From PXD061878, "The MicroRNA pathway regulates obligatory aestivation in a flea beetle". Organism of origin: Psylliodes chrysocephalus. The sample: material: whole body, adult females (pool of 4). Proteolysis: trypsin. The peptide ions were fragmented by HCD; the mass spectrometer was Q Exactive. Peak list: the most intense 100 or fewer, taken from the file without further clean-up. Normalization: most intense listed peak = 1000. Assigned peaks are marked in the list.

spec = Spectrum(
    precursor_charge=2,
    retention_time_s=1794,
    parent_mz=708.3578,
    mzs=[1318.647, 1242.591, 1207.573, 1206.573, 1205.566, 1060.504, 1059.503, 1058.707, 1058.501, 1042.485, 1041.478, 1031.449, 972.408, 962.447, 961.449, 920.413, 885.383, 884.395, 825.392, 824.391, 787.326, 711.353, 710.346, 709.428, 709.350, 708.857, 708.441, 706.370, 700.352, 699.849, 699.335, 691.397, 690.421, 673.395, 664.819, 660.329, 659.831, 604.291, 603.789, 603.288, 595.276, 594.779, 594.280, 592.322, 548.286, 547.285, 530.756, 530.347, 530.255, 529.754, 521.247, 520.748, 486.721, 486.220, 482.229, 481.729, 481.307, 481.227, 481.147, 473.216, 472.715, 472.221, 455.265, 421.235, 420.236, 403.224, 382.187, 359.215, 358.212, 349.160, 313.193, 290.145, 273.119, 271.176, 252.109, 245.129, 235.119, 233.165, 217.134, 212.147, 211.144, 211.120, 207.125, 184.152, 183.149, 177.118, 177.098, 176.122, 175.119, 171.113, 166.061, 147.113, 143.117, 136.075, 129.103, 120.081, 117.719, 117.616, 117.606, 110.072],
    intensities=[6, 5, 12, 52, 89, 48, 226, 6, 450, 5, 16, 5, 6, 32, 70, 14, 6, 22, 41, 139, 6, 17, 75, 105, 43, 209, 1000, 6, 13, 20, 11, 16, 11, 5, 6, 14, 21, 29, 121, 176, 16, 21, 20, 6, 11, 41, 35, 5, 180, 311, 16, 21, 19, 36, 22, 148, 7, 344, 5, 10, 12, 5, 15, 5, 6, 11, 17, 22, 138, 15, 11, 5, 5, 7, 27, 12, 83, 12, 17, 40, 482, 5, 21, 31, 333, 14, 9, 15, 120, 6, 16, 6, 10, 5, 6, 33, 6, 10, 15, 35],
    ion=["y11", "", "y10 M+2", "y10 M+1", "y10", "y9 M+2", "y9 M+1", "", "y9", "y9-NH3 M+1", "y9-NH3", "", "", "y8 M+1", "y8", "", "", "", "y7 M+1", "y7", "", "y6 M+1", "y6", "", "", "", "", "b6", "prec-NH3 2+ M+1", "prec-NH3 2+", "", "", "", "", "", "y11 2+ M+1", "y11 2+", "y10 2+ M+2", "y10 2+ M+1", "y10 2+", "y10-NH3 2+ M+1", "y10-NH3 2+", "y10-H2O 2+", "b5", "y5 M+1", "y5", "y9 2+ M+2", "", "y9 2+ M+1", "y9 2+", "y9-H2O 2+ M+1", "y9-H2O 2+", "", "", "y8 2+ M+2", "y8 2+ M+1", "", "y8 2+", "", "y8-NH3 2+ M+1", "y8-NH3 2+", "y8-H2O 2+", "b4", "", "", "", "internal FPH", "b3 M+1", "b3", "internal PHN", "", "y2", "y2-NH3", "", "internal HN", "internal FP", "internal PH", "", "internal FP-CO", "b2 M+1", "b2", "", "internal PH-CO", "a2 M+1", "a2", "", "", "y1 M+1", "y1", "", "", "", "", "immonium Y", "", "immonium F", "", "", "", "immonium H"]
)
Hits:
1) PIFPHNYGSLDR - almost certain
Elemental formula: C65H94N18O18
Calculated mass: 1414.6993 Da
Mass error: +1.2 ppm
Share of listed intensity explained: 72%
Source protein: Myofilin (PSYICH_LOCUS15409, A0A9P0D7X3)
Residues: 99-110
Protein's organism: Psylliodes chrysocephalus
Measured neutral mass: 1414.701 Da
Residues whose order the peaks leave open: G8-L10